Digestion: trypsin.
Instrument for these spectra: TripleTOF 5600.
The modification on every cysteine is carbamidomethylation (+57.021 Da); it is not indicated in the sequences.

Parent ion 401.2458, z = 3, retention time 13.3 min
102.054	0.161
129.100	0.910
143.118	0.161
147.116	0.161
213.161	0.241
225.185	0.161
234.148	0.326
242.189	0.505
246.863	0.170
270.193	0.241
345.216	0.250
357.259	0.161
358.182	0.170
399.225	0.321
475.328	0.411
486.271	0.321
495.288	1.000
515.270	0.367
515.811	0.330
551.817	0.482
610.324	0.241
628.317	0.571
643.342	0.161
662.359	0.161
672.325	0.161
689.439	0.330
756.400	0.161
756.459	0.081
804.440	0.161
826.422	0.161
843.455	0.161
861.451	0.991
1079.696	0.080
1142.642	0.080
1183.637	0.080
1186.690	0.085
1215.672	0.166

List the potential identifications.
VLKGDVDKLSK [99%]

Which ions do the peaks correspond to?
y1+ 147.116; y2+ 234.148; y4+ 475.328; y6++ 345.216; y7+ 804.440; y8+ 861.451; y9++ 495.288; y10++ 551.817; b2+ 213.161; y8-H2O+ 843.455; y9-H2O++ 486.271; int(LK) 242.189